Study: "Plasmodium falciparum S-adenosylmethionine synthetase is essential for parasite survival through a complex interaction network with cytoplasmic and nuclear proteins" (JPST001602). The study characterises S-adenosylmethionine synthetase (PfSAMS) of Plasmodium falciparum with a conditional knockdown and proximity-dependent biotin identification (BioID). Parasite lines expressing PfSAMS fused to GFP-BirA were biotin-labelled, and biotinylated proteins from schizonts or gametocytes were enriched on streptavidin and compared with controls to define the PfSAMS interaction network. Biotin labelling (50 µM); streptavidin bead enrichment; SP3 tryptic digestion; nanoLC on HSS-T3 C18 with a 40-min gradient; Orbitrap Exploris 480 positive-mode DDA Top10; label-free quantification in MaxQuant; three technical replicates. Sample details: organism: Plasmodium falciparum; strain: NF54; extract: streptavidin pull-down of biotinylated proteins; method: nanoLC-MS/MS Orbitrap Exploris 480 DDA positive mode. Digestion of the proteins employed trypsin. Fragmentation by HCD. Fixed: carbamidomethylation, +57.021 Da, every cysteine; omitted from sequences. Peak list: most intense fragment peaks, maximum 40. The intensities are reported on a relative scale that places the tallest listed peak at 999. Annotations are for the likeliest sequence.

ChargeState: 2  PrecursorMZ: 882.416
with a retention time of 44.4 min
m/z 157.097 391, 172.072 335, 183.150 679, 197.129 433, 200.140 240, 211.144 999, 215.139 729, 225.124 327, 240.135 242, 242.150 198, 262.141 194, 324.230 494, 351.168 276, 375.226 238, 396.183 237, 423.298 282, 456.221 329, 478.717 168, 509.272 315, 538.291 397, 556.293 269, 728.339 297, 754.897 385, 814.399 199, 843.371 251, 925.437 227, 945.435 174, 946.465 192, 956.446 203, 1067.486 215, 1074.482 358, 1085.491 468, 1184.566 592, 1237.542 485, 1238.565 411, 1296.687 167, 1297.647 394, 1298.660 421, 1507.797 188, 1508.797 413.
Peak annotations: y2 at 262.141 | y3 at 375.226 | y4 at 538.291 | y6 at 814.399 | y7 at 945.435 | y8 at 1074.482 | y9 at 1237.542 | b2-H2O at 225.124 | b4-H2O at 396.183 | b5-H2O at 509.272 | a2 at 215.139
Peptide: ELGNIYEMFEYIDK
ID confidence: high
Modified residues: none | Theoretical neutral mass: 1762.8124 Da | Backbone bonds with an ion: 7 of 13 | Measured neutral mass: 1762.817 Da | Residues the ladder does not order: E1-I5, F9-E10, D13-K14